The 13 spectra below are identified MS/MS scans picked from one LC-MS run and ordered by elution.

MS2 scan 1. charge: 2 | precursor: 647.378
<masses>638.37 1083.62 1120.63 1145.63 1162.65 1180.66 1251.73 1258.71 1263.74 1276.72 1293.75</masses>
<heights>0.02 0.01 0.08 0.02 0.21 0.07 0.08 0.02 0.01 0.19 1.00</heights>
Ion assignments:
638.37	p-18^2
1083.62	y9
1145.63	b10-17
1162.65	b10
1180.66	y10
1293.75	p
Shortlist:
1) LPRGPRQNSRL	high, 90%
Chemical formula: C54H96N22O15
Theoretical neutral mass: 1292.7426 Da
Backbone bonds with an ion: 3 of 10
Protein: tRNA-splicing endonuclease subunit Sen34 (TSEN34, Q9BSV6)
Species: Homo sapiens
Order not shown by the fragments: R3-R10

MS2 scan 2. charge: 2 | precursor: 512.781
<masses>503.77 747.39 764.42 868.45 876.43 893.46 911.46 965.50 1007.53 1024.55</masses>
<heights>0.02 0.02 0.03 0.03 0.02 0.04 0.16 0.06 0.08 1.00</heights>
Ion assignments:
503.77	p-18^2
747.39	b7-17
764.42	b7
868.45	y8
876.43	b8-17
893.46	b8
1024.55	p
Shortlist:
1) RPRAGPEEL	high, 90%
Chemical formula: C43H73N15O14
Theoretical neutral mass: 1023.5461 Da
Backbone bonds with an ion: 3 of 8
Protein: DNA repair protein XRCC1 (XRCC1, P18887)
Species: Homo sapiens
Order not shown by the fragments: P2-E7

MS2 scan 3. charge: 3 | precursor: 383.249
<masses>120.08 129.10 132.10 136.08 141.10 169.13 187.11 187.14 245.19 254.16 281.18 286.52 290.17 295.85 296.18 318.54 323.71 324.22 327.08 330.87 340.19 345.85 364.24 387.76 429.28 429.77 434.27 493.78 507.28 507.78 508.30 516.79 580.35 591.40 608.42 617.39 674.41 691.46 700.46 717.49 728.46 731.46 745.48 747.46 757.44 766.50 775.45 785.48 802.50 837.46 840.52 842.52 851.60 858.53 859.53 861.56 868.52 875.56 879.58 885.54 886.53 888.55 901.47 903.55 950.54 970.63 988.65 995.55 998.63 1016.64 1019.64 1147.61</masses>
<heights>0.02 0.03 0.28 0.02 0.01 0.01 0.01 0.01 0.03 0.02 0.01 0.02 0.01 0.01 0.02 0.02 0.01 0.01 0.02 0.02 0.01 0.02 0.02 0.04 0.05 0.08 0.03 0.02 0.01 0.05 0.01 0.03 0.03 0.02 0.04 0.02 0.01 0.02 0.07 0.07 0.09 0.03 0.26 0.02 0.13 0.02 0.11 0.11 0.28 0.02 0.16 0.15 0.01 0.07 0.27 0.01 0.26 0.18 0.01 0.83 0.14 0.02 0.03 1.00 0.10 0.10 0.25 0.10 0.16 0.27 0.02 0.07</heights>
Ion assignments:
132.10	y1
245.19	y2
254.16	PR internal
591.40	b5-17
608.42	b5
617.39	PRLLH internal
674.41	PRLLHG internal
717.49	a6
728.46	b6-17
745.48	b6
785.48	b7-17
802.50	b7
875.56	a8
885.54	b8-18
886.53	b8-17
903.55	b8
988.65	a9
998.63	b9-18
1016.64	b9
1019.64	y9
Shortlist:
1) KPRLLHGTLI	very high, 99%
Chemical formula: C53H94N16O12
Theoretical neutral mass: 1146.7237 Da
Backbone bonds with an ion: 6 of 9
Protein: Integrator complex subunit 11 (INTS11, Q5TA45)
Species: Homo sapiens
Order not shown by the fragments: P2-L5

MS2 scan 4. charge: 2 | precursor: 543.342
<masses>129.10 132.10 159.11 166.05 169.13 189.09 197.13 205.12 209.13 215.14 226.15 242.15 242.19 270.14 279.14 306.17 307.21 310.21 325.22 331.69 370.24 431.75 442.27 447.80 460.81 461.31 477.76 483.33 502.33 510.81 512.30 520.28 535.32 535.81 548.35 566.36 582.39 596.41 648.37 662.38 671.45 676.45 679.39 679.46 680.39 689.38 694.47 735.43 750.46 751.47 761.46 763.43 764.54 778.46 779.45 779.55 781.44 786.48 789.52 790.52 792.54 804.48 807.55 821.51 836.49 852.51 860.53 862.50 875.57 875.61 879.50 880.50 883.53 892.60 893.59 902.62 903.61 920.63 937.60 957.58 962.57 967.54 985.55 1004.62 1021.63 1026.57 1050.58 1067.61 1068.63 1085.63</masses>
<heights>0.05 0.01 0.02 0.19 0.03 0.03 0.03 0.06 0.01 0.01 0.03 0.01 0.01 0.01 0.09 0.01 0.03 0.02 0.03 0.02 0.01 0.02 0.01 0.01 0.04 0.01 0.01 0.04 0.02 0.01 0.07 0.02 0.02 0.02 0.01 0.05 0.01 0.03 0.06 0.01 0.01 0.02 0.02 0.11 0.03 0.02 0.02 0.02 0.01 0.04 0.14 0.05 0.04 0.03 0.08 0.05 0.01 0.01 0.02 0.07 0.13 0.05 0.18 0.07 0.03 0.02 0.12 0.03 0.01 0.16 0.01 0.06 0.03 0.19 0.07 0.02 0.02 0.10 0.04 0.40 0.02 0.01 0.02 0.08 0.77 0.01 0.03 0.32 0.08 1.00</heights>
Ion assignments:
166.05	y1
209.13	b2-17
215.14	y2-64
226.15	b2
279.14	y2
307.21	b3-18
310.21	PVL internal
325.22	b3
370.24	LKQ internal
460.81	b8^2
483.33	LKQI internal
520.28	y4
566.36	PVLKQ internal
648.37	y5
676.45	b6-18
761.46	y6
779.55	a7
790.52	b7-17
807.55	b7
860.53	y7
893.59	y8-64
902.62	b8-18
903.61	b8-17
920.63	b8
957.58	y8
Shortlist:
1) KPVLKQIIM(+15.99)	very high, 99%
Chemical formula: C50H92N12O12S
Theoretical neutral mass: 1084.6678 Da
Backbone bonds with an ion: 7 of 8
Protein: Gamma-tubulin complex component 5 (TUBGCP5, Q96RT8)
Species: Homo sapiens
Order not shown by the fragments: Q6-I7

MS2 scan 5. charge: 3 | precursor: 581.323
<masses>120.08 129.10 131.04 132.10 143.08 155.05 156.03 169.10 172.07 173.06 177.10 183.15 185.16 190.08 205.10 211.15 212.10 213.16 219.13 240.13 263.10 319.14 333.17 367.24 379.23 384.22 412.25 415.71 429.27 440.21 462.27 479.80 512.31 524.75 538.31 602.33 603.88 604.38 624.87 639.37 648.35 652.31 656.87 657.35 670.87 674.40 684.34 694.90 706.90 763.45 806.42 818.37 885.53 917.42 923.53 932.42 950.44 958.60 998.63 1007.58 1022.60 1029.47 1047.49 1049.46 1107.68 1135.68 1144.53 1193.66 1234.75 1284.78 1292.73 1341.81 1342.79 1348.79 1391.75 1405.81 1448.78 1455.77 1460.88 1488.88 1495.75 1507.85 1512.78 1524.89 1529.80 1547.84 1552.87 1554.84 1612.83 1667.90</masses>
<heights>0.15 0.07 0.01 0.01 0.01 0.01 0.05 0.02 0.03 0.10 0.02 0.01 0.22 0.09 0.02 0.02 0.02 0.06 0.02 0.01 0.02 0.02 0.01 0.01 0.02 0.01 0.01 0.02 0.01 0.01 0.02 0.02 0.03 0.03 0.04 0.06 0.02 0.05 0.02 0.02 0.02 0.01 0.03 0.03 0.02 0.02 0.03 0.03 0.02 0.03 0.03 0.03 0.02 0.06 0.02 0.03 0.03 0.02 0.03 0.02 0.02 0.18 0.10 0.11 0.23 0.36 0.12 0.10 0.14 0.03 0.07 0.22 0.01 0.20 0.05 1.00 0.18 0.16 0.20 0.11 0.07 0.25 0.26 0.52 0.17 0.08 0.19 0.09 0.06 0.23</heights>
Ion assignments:
172.07	y2-18
173.06	y2-17
177.10	GF-28 internal
185.16	a2
190.08	y2
205.10	GF internal
213.16	b2
319.14	y3-18
694.90	b12-17^2
806.42	y14-17^2
885.53	b7
998.63	b8
1107.68	a9
1135.68	b9
1234.75	b10
1341.81	b12-64
1348.79	b11
1405.81	b12
1488.88	b13-64
1512.78	y13-17
1524.89	a13
1529.80	y13
1552.87	b13
Shortlist:
1) IVKQM(+15.99)RILHVNGFNG	very high, 99%
Chemical formula: C77H128N24O20S
Theoretical neutral mass: 1740.9457 Da
Backbone bonds with an ion: 8 of 14
Protein: Guanine nucleotide-binding protein G(s) subunit alpha isoforms short (GNAS, P63092)
Species: Homo sapiens
Order not shown by the fragments: I1-V2, K3-I7, N14-G15

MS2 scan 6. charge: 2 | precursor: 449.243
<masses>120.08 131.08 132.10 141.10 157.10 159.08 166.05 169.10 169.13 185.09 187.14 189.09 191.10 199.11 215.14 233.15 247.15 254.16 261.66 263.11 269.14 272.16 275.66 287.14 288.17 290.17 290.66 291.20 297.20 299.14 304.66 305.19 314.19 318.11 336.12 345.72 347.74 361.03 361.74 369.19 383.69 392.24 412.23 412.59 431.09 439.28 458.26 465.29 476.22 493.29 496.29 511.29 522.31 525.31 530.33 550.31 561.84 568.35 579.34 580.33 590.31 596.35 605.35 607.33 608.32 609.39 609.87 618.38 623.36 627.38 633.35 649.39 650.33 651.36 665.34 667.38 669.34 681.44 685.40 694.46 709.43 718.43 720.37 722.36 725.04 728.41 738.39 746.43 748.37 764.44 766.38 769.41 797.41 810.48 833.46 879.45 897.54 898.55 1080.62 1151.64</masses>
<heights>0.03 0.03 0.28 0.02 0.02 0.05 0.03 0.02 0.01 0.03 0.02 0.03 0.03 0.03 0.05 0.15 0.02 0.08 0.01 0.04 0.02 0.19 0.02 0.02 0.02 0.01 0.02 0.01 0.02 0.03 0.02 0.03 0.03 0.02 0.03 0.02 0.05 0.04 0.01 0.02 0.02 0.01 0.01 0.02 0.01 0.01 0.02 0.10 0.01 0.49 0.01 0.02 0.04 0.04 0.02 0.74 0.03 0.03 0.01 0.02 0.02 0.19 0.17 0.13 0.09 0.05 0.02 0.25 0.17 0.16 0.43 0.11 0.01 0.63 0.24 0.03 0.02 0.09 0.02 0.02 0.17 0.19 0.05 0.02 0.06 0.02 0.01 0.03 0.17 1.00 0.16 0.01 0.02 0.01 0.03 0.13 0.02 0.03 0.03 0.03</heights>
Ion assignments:
132.10	y1
185.09	a2
215.14	y2-18
233.15	y2
269.14	b5^2
272.16	y3-18
290.17	y3
304.66	b6^2
369.19	b3
383.69	b8^2
458.26	y5
493.29	PRAPA internal
511.29	y6-18
550.31	PRAPAG internal
590.31	b6-18
608.32	b6
665.34	b7
667.38	y7-18
685.40	y7
748.37	b8-18
764.44	y8-18
766.38	b8
Shortlist:
1) DPRAPAGTL	very high, 99%
Chemical formula: C38H64N12O13
Theoretical neutral mass: 896.4716 Da
Backbone bonds with an ion: 7 of 8
Protein: F-box/WD repeat-containing protein 1A (BTRC, Q9Y297)
Species: Homo sapiens
Order not shown by the fragments: D1-P2

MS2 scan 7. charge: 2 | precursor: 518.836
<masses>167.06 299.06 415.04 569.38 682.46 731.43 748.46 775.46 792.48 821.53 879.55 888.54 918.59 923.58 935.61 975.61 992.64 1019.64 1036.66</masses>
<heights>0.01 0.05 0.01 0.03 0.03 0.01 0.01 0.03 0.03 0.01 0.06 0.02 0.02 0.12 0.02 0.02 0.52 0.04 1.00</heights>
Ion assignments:
569.38	y5
682.46	y6
775.46	b7-17
792.48	b7
821.53	y7-17
888.54	b8-17
918.59	y8-17
935.61	y8
1036.66	p
Shortlist:
1) TPRLPARLI	high, 90%
Chemical formula: C47H85N15O11
Theoretical neutral mass: 1035.6553 Da
Backbone bonds with an ion: 4 of 8
Protein: Translocating chain-associated membrane protein 2 (TRAM2, Q15035)
Species: Homo sapiens
Order not shown by the fragments: P2-R3, P5-R7

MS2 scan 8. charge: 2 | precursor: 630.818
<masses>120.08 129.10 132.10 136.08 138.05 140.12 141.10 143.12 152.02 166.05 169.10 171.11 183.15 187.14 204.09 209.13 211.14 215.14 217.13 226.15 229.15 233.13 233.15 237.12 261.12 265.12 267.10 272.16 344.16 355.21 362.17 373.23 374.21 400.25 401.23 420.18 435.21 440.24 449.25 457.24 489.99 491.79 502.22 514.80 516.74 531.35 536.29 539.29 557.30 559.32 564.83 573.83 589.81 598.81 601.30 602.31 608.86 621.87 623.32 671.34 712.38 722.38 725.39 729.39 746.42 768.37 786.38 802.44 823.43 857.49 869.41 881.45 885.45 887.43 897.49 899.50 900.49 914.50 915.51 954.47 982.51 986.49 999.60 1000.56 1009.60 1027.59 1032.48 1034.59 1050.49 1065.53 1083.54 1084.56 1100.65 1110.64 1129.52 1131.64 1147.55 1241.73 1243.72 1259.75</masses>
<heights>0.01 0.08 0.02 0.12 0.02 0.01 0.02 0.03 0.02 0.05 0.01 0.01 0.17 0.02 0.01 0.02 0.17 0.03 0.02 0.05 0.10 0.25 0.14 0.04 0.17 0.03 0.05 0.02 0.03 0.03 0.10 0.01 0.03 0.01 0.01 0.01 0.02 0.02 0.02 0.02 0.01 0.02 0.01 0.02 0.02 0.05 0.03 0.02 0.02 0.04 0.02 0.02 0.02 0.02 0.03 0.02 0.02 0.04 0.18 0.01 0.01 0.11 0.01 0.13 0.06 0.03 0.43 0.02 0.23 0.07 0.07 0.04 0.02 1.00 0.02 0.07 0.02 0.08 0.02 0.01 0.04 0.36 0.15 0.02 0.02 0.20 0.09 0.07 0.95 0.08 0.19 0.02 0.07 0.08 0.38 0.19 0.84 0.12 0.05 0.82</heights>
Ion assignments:
136.08	immonium Y
166.05	y1
183.15	a2
187.14	IT-28 internal
211.14	b2
215.14	IT internal
233.13	PY-28 internal
237.12	YT-28 internal
261.12	PY internal
265.12	YT internal
267.10	y2
362.17	y3-18
374.21	b3
435.21	y7-18^2
457.24	b4-18
516.74	y8-18^2
536.29	y4
539.29	b9-18^2
559.32	y5-64
623.32	y5
722.38	y6-64
768.37	y6-18
786.38	y6
823.43	y7-64
881.45	b7
887.43	y7
986.49	y8-64
1032.48	y8-18
1050.49	y8
1083.54	y9-64
1129.52	y9-18
1147.55	y9
Shortlist:
1) LPYTYSRITM(+15.99)	very high, 99%
Chemical formula: C57H89N13O17S
Theoretical neutral mass: 1259.6220 Da
Backbone bonds with an ion: 9 of 9
Protein: Alpha-ketoglutarate-dependent dioxygenase alkB homolog 3 (ALKBH3, Q96Q83)
Species: Homo sapiens
Order not shown by the fragments: none

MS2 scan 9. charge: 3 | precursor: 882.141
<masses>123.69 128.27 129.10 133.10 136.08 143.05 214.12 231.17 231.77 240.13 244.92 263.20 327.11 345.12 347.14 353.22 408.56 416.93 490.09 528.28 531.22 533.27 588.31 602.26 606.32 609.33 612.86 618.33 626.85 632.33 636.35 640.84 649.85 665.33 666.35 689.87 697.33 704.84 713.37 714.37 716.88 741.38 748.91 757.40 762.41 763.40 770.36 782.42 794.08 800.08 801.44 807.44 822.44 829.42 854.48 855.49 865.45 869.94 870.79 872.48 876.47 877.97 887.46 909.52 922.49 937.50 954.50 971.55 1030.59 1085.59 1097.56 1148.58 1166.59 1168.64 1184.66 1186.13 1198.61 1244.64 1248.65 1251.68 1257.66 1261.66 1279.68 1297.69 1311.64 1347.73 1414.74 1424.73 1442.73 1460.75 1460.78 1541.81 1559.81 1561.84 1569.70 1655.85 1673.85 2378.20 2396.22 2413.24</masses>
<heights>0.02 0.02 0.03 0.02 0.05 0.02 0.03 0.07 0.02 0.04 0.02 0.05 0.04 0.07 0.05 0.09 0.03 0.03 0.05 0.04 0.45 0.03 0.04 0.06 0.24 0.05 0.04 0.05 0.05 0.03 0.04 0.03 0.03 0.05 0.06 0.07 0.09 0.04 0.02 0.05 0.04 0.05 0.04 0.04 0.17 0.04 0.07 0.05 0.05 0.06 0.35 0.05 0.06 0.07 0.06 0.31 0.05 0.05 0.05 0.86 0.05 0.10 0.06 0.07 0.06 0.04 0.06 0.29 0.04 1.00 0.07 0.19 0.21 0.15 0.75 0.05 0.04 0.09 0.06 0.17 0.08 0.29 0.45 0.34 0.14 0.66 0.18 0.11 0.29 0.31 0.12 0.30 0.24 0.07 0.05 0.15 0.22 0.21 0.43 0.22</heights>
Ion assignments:
136.08	immonium Y
214.12	VN internal
231.17	y2
533.27	b9-18^2
640.84	b11-17^2
801.44	y7
854.48	y8-18
872.48	y8
876.47	p-17^3
877.97	b15-18^2
887.46	y16-17^2
922.49	b16^2
937.50	b8-18
971.55	y9
1085.59	y10
1097.56	b19-18^2
1148.58	b20-17^2
1166.59	b10-18
1184.66	y11
1198.61	b21-18^2
1248.65	b22-17^2
1279.68	b11-18
1297.69	b11
1347.73	y12
1442.73	b12-18
1460.75	b12
1460.78	y13
1541.81	b13-18
1559.81	b13
1561.84	y14
1655.85	b14-18
1673.85	b14
2396.22	b21-18
Shortlist:
1) EPKQRQSTQTLYVNVAPRDTTVL	high, 90%
Chemical formula: C114H190N34O38
Theoretical neutral mass: 2643.3980 Da
Backbone bonds with an ion: 9 of 22
Protein: Vascular cell adhesion protein 1 (VCAM1, P19320)
Species: Homo sapiens
Order not shown by the fragments: E1-Q9, P17-T21, V22-L23

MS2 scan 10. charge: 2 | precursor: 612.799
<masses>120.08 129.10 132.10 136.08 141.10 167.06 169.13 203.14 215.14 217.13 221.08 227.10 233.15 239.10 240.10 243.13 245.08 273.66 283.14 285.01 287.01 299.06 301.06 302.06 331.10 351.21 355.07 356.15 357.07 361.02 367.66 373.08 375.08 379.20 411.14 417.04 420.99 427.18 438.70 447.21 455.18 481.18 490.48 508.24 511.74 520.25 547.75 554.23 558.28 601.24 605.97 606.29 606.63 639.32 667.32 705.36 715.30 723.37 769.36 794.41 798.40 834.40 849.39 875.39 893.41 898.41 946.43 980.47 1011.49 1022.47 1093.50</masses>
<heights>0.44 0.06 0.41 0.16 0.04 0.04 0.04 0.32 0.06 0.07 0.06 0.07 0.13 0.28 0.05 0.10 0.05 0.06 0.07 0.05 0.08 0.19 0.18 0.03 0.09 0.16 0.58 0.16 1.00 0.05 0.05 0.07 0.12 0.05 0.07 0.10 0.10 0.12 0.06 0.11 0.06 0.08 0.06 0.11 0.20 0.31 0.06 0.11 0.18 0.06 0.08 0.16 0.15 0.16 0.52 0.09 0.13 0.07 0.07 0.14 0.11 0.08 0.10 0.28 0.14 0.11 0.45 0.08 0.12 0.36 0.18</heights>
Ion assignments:
120.08	immonium F
132.10	y1
203.14	y2
217.13	a2
356.15	PEE internal
427.18	PEEA internal
447.21	b8^2
511.74	b9^2
520.25	PDGHL internal
554.23	b5
558.28	y5
639.32	a6
667.32	b6
875.39	b8-18
893.41	b8
980.47	y9
1022.47	b9
1093.50	b10
Shortlist:
1) FPDGHLPEEAL	high, 95%
Chemical formula: C56H81N13O18
Theoretical neutral mass: 1223.5823 Da
Backbone bonds with an ion: 6 of 10
Protein: Centrosome-associated protein ALMS1 (ALMS1, Q8TCU4)
Species: Homo sapiens
Order not shown by the fragments: F1-P2, D3-H5, P7-E8

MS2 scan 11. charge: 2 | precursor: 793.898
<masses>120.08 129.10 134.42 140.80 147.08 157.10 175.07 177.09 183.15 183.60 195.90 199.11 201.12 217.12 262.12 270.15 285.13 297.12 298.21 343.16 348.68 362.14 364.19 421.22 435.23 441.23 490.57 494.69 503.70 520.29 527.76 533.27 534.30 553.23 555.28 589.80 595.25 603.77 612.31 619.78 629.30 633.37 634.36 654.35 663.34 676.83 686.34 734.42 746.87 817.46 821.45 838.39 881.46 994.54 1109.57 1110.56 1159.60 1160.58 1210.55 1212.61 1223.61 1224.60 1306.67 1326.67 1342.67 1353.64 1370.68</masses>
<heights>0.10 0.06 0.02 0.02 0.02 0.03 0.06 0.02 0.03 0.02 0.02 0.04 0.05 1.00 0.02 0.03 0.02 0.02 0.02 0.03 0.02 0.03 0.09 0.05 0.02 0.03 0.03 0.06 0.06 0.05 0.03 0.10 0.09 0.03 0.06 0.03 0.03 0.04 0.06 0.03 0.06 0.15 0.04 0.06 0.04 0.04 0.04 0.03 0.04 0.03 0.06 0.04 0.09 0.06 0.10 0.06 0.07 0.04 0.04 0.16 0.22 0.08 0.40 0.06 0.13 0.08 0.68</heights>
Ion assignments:
120.08	immonium F
183.15	a2
199.11	y2-18
201.12	VT internal
217.12	y2
262.12	NF internal
343.16	LDN internal
364.19	y3
421.22	PSHV internal
435.23	b4
441.23	b8^2
520.29	PSHVV internal
534.30	b5
555.28	b10^2
612.31	b11^2
633.37	b6
676.83	b12-18^2
734.42	b7
881.46	b8
994.54	b9
1109.57	b10
1159.60	b11-64
1223.61	b11
1306.67	b12-64
1353.64	b12-17
1370.68	b12
Shortlist:
1) LPSHVVTM(+15.99)LDNFPT	very high, 98%
Chemical formula: C71H111N17O22S
Theoretical neutral mass: 1585.7810 Da
Backbone bonds with an ion: 9 of 13
Protein: Citrate synthase, mitochondrial (CS, O75390)
Species: Homo sapiens
Order not shown by the fragments: L1-H4, P13-T14

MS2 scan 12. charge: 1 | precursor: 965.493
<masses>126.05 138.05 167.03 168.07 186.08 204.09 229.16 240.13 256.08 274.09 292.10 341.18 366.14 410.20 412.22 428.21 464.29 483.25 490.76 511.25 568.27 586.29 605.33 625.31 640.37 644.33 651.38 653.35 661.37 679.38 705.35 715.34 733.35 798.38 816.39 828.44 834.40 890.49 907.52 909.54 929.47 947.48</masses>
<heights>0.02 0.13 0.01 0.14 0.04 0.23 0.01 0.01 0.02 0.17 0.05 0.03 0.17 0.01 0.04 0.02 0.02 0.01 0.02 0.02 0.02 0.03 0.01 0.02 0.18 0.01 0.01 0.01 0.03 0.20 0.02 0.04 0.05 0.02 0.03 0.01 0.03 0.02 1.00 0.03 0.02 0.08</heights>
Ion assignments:
341.18	b4
410.20	b5-18
428.21	b5
511.25	b6-18
568.27	b7-18
586.29	b7
705.35	a8
715.34	b8-18
733.35	b8
816.39	b9-18
834.40	b9
947.48	p-18
Shortlist:
1) TPAASTGFTL	high, 90%
Chemical formula: C43H68N10O15
Theoretical neutral mass: 964.4866 Da
Backbone bonds with an ion: 5 of 9
Protein: Nucleoporin p58/p45 (NUP58, Q9BVL2)
Species: Homo sapiens
Order not shown by the fragments: T1-A4, T6-G7

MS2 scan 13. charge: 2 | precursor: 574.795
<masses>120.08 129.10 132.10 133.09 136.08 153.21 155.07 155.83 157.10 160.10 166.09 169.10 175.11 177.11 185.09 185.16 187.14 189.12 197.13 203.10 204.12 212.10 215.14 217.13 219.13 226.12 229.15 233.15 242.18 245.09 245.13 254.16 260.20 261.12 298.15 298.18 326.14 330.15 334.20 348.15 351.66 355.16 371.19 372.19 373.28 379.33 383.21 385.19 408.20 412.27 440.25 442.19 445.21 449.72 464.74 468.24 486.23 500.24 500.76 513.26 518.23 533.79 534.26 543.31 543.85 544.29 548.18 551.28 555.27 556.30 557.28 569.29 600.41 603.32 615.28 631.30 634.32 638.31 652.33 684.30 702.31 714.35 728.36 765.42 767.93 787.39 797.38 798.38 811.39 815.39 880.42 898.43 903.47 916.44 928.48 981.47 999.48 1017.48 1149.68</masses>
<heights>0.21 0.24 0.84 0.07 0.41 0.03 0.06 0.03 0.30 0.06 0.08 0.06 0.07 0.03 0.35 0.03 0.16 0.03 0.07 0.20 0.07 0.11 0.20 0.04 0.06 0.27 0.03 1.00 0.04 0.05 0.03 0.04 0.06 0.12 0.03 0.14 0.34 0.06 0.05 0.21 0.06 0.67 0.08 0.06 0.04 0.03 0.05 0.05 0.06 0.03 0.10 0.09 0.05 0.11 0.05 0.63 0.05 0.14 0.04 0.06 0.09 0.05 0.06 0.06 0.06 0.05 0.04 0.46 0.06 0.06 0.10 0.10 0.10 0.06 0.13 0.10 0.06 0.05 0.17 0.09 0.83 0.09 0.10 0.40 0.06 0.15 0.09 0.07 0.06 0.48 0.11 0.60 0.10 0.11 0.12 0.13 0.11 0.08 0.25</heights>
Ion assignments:
132.10	y1
136.08	immonium Y
157.10	a2
175.11	TT-28 internal
185.09	b2
203.10	TT internal
215.14	y2-18
226.12	PQ internal
233.15	y2
261.12	PY internal
330.15	b3-18
334.20	y3
348.15	b3
355.16	PQE internal
371.19	QEL internal
445.21	b4
468.24	PQEL internal
486.23	PYPQ internal
569.29	PQELT internal
615.28	PYPQE internal
684.30	b6-18
702.31	b6
728.36	PYPQEL internal
797.38	b7-18
798.38	b7-17
815.39	b7
898.43	b8-18
916.44	b8
999.48	b9-18
1017.48	b9
Shortlist:
1) SPYPQELTTL	very high, 99%
Chemical formula: C52H81N11O18
Theoretical neutral mass: 1147.5761 Da
Backbone bonds with an ion: 7 of 9
Protein: Histone acetyltransferase KAT5 (KAT5, Q92993)
Species: Homo sapiens
Order not shown by the fragments: S1-P2, Q5-E6

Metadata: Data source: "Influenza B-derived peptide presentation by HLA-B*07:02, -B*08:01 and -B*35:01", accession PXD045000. Material from Homo sapiens was analysed. The spectra come from peptides that were not subjected to protease digestion. What were the spectra measured on? Q Exactive.